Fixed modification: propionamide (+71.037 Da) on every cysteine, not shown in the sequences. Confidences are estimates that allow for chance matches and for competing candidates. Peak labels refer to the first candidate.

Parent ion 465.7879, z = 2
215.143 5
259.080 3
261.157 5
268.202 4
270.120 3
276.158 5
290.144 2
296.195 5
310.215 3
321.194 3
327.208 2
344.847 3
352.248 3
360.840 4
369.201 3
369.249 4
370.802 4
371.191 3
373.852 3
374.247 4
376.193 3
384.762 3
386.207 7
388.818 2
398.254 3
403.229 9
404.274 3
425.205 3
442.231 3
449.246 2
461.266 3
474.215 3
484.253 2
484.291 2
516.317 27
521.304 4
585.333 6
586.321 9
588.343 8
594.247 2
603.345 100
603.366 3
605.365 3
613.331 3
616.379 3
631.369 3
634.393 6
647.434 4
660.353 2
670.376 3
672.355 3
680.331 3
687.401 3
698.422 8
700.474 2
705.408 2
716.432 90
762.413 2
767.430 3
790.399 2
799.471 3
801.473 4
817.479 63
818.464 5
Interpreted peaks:
215.143,b2
290.144,y2
310.215,b3-H2O
386.207,y3-NH3
403.229,y3
516.317,y4
585.333,y5-H2O
586.321,y5-NH3
603.345,y5
698.422,y6-H2O
716.432,y6
799.471,y7-H2O
817.479,y7
Sequences that fit:
* LTLSILDR, probability 0.99
Modifications: none
Molecular formula: C41H75N11O13
Calculated monoisotopic mass: 929.5546 Da
Mass error: +7.2 ppm
Share of listed intensity explained: 66%
Source protein: Proteasome subunit beta type-2 (PSMB2, P49721)
Order not shown by the fragments: D7-R8

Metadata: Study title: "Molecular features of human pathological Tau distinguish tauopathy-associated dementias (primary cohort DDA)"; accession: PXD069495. Origin (species): Homo sapiens. The sample: material: cerebral cortex; clinical group: Alzheimer disease; extract: sarkosyl-insoluble fraction. Protein cleavage by trypsin. Spectrometer: timsTOF Pro.